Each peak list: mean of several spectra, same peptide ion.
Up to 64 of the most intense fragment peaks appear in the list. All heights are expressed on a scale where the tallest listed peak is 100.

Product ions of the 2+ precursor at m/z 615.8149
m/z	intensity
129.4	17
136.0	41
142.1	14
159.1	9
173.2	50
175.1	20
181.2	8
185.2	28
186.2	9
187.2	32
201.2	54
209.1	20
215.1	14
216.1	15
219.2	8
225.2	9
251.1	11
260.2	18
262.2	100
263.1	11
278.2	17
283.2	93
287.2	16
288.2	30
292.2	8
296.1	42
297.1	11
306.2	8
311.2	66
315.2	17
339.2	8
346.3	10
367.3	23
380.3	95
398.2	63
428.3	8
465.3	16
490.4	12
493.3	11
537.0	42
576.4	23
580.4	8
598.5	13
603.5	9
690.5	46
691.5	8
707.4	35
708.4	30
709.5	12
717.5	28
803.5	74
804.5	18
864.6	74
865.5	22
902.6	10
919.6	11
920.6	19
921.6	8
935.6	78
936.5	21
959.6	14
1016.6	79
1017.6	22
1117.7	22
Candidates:
#1 ASHAFNILDSR (confident)
Mods: none
Formula: C53H83N17O17
Monoisotopic mass: 1229.6153 Da
Matched intensity: 29%
Backbone bonds with an ion: 9 of 10
Residues the ladder does not order: L8-D9
Labelled peaks: b2 = 159.1; y1 = 175.1; y2 = 262.2; b3-18 = 278.2; b3 = 296.1; a4 = 339.2; b4 = 367.3; y4 = 490.4; y9^2 = 537.0; y10^2 = 580.4; y5 = 603.5; y6 = 717.5; y7 = 864.6; y7 iso1 = 865.5; y8 = 935.6; y8 iso1 = 936.5

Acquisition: organism=Zea mays. Fragmentation | HCD. The fragment scans are low resolution (about ±0.5 m/z).